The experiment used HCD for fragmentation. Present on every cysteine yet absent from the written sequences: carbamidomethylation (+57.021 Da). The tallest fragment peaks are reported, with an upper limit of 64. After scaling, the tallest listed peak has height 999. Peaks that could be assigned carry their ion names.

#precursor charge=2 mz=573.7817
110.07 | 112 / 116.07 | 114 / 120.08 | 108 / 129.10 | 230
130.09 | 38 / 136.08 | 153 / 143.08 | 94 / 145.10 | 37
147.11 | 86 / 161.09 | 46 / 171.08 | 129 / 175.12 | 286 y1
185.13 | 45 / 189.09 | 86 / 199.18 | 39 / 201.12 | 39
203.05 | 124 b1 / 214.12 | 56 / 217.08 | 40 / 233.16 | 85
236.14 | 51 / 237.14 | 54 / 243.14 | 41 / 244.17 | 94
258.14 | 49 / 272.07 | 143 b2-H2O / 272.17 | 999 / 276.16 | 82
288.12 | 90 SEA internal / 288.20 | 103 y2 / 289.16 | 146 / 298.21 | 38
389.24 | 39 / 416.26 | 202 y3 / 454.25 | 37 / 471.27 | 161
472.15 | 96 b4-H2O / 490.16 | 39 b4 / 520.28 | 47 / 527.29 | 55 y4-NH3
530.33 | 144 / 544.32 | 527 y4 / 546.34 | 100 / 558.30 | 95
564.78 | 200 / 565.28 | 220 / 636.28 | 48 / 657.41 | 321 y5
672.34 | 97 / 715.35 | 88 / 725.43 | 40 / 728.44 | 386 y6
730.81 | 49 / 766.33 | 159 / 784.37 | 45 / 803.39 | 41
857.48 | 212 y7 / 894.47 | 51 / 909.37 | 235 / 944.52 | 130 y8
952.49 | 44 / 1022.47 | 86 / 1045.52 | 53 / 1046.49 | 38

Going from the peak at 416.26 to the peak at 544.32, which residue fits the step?
The spacing comes out at 128.06. That corresponds to glutamine (Q), residue mass 128.06.

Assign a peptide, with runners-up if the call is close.
[+42.0106]-CSEAIQQLR 0.99

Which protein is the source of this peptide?
Syntaxin-18 (STX18, Q9P2W9), residues 107 to 115.

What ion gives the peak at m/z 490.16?
Ion b4 is the peak at m/z 490.16: the first 4 residues (CSEA), charge 1+.

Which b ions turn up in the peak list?
b1 and b4.